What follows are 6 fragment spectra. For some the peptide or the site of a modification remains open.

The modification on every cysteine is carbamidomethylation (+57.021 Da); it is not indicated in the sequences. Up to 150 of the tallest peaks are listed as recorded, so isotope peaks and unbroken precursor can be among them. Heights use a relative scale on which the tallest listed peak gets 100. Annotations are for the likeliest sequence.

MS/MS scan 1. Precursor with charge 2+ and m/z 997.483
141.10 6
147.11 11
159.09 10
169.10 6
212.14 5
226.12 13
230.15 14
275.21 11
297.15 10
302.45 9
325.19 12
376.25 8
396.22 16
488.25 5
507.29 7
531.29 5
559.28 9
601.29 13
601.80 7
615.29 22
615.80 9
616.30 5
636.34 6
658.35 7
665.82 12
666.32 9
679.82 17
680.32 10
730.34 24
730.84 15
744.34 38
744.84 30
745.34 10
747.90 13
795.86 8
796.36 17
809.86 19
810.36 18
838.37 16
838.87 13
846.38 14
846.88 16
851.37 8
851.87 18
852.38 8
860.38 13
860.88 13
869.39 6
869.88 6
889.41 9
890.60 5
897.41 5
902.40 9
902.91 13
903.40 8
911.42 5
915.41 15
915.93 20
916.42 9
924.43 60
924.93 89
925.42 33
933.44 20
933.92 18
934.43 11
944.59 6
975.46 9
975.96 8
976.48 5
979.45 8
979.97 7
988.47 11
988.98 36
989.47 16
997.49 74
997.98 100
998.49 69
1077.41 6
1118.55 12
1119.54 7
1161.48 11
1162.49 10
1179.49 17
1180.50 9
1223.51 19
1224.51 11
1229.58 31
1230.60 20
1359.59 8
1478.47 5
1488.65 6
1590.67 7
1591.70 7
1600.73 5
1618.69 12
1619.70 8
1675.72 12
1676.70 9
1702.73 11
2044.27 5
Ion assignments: 147.11 y1 +K | 275.21 y2 +K | 376.25 y3 +T | 507.29 y4 +M | 636.34 y5 +E | 1223.51 y10 | 169.10 b2 +AP | 297.15 b3 +Q | 396.22 b4 +V | 559.28 b5 +Y | 658.35 b6 +V | 1229.58 b11 | 1618.69 b14 +EEM | 924.43 b16^2 +TK | 1600.73 b14-H2O | 1702.73 b15-NH3 | 915.41 b16-H2O^2 | 915.93 b16-NH3^2 | 141.10 a2 | 531.29 a5 | 988.47 prec-H2O^2 | 988.98 prec-NH3^2 | 325.19 internal-PQV | 488.25 internal-PQVY | 916.42 b16-NH3^2 13C | 924.93 b16^2 13C | 1224.51 y10 13C | 1619.70 b14 13C
Sequence: APQVYVLPPPEEEMTKK with a calcium ion in place of two protons (+37.947 Da) (unlocalised) [90%]
Precursor neutral mass: 1992.951 Da

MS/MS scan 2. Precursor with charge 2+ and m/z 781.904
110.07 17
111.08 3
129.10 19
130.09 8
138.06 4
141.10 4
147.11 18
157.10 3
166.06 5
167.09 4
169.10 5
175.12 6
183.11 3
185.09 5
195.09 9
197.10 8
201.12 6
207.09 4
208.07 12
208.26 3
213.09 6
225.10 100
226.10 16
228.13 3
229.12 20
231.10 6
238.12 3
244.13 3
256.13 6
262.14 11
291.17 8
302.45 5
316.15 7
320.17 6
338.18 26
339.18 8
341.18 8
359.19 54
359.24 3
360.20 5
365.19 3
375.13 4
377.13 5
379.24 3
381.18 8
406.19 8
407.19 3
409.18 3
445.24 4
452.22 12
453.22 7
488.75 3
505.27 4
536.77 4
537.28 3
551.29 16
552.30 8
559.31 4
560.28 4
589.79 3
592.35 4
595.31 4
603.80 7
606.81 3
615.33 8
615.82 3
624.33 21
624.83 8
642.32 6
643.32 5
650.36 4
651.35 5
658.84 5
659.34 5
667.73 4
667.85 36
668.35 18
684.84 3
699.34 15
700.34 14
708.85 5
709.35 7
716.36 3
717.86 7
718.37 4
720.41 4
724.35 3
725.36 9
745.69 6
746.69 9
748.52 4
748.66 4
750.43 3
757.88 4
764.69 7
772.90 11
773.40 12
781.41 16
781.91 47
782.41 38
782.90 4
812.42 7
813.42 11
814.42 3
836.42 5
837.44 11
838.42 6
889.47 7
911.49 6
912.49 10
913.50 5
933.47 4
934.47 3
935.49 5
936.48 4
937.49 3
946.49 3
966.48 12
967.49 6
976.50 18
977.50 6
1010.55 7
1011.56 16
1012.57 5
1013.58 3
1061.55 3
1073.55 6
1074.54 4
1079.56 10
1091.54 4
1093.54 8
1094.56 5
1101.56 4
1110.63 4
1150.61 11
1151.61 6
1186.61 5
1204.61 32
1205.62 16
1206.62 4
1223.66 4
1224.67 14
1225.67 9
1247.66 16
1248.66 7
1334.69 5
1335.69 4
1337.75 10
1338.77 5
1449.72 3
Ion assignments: no assignments
Sequence: not identified
Precursor neutral mass: 1561.793 Da

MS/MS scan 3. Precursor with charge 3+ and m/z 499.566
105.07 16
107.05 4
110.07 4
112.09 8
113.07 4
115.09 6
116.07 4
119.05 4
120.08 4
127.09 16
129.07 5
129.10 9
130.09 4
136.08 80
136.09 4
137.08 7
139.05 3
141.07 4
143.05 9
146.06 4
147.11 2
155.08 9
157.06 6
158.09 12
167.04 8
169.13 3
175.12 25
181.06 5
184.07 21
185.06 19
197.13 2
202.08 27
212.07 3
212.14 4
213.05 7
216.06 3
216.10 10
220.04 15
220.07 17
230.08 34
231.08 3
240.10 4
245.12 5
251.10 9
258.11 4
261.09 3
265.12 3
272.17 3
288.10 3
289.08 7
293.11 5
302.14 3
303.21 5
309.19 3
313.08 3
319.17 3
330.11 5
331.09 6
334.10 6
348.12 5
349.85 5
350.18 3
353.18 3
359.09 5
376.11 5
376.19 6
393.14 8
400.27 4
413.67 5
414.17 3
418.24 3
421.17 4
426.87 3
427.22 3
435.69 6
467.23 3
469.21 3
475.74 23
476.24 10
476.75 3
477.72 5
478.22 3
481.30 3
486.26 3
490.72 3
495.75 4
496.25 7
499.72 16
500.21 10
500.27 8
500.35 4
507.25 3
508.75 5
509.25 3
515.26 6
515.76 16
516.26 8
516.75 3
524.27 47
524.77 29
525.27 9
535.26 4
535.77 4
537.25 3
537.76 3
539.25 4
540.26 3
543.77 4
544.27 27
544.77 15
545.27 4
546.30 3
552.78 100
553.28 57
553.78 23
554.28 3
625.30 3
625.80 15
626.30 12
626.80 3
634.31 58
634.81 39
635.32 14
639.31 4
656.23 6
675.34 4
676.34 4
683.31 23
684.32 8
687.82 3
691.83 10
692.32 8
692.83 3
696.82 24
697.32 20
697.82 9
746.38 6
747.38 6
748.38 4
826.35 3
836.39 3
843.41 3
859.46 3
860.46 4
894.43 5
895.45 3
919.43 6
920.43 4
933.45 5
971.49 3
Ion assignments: 175.12 y1 +R | 319.17 y3 +GS | 376.19 y4 +G | 539.25 y5 +Y | 683.31 y7 +GS | 427.22 y8^2 +R[Methyl] | 475.74 y9^2 +P | 524.27 y10^2 +P | 552.78 y11^2 +G | 634.31 y12^2 +Y | 691.83 y13^2 +D | 230.08 b2 +ND | 393.14 b3 +Y | 158.09 y1-NH3 | 245.12 y2-NH3 | 302.14 y3-NH3 | 933.45 y9-NH3 | 467.23 y9-NH3^2 | 515.26 y10-H2O^2 | 515.76 y10-NH3^2 | 543.77 y11-H2O^2 | 544.27 y11-NH3^2 | 625.30 y12-H2O^2 | 625.80 y12-NH3^2 | 212.07 b2-H2O | 213.05 b2-NH3 | 376.11 b3-NH3 | 202.08 a2 | 127.09 internal-GP-CO | 155.08 internal-GP | 251.10 internal-SY | 112.09 immonium R-NH3 | 136.08 immonium Y | 137.08 immonium Y 13C | 231.08 b2 13C | 476.24 y9^2 13C | 476.75 y9^2 13C2 | 516.26 y10-NH3^2 13C | 516.75 y10-NH3^2 13C2 | 524.77 y10^2 13C | 525.27 y10^2 13C2 | 540.26 y5 13C | 544.77 y11-NH3^2 13C | 545.27 y11-NH3^2 13C2 | 553.28 y11^2 13C | 553.78 y11^2 13C2 | 554.28 y11^2 13C3 | 634.81 y12^2 13C | 635.32 y12^2 13C2 | 684.32 y7 13C | 692.32 y13^2 13C
Sequence: NDYGPPR[Methyl]GSYGGSR [90%]
Mods: methylation on R7; Elemental formula: C63H93N21O22; Protein's organism: Saccharomyces cerevisiae; Precursor neutral mass: 1495.676 Da

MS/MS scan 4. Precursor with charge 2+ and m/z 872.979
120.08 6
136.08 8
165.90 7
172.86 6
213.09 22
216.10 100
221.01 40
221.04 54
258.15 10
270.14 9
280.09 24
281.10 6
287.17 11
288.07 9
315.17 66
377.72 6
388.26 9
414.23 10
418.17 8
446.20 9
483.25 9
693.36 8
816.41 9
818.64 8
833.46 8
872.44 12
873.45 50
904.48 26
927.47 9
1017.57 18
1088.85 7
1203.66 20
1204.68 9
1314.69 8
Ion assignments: 388.26 y3 +LQK | 833.46 y6 +QW[Dioxidation]V | 904.48 y7 +A | 1017.57 y8 +L | 1203.66 y10 +SV | 216.10 b2 +TN | 315.17 b3 +V | 414.23 b4 +V | 258.15 y2-NH3 | 1314.69 y11-NH3 | 287.17 a3 | 446.20 internal-QW[Dioxidation]V
Sequence: TNVVQSVLAQW[Dioxidation]VLQK [85%]
Mods: dioxidation on W11; Elemental formula: C78H129N21O24; Protein's organism: Saccharomyces cerevisiae; Precursor neutral mass: 1743.943 Da

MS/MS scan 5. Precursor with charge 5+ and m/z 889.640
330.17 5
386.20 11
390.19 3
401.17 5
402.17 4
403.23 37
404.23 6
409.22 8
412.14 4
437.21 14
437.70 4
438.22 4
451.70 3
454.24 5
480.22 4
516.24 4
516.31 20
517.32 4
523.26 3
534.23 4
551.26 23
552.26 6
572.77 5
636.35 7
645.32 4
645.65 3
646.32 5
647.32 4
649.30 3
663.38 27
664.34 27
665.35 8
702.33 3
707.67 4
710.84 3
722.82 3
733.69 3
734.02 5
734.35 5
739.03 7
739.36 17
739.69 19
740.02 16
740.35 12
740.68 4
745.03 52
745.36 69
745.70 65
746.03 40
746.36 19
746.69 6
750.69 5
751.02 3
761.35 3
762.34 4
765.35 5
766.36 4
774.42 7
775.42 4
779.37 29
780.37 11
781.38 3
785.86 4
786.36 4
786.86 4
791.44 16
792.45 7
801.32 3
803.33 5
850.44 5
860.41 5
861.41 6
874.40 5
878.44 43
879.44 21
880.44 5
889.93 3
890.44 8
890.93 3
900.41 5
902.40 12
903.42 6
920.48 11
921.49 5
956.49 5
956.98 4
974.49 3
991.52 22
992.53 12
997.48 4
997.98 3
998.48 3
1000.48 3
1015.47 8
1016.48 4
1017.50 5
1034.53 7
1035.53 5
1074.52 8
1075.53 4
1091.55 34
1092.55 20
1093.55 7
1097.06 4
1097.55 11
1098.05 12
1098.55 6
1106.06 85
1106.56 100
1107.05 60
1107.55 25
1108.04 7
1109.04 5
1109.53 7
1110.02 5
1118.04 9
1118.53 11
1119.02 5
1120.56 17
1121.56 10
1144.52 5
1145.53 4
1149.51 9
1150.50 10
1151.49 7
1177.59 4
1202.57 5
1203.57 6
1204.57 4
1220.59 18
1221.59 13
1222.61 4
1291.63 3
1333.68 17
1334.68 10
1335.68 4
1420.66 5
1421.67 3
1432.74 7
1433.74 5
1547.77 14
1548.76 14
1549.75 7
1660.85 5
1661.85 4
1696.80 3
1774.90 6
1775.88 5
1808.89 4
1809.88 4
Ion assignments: no assignments
Sequence: no reliable match
Precursor neutral mass: 4443.164 Da

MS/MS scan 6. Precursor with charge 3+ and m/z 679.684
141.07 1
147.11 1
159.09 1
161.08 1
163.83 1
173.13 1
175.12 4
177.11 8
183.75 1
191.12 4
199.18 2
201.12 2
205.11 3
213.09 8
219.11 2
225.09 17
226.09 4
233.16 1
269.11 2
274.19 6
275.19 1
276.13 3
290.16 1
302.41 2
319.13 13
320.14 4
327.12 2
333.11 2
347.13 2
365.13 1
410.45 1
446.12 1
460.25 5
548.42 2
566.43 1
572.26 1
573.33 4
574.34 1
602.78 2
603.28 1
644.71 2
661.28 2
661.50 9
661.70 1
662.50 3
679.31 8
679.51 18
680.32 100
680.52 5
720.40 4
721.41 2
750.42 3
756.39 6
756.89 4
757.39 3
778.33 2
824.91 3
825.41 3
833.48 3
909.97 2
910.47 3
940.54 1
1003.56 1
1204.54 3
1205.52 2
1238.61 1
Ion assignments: 175.12 y1 +R | 274.19 y2 +V | 460.25 y4 +GE | 573.33 y5 +L | 720.40 y6 +F | 833.48 y7 +I | 756.39 y13^2 | 824.91 y14^2 +H | 909.97 y16^2 +GI | 219.11 b2 +AF | 276.13 b3 +G | 1204.54 b11 | 602.78 b11^2 | 191.12 a2 | 275.19 y2 13C | 574.34 y5 13C | 721.41 y6 13C | 756.89 y13^2 13C | 757.39 y13^2 13C2 | 825.41 y14^2 13C | 910.47 y16^2 13C
Sequence: AFGIHPLTTEDIFLGEVR + a sodium ion in place of a proton (+21.982 Da) (site open) [90%]
Protein's organism: Saccharomyces cerevisiae; Precursor neutral mass: 2036.030 Da

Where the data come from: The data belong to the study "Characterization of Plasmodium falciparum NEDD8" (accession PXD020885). Sample origin: Saccharomyces cerevisiae. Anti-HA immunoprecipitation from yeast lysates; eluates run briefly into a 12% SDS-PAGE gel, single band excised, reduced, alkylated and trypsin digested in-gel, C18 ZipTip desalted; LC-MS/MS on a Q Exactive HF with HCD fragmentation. Recorded for this sample: strain: BY4741; material: anti-HA immunoprecipitate of cell lysate; genotype: wild type; treatment: anti-HA immunoprecipitation; medium: YPD; extract: in-gel tryptic digest. Enzyme: trypsin. Fragment spectra were generated by HCD and measured on Q Exactive HF.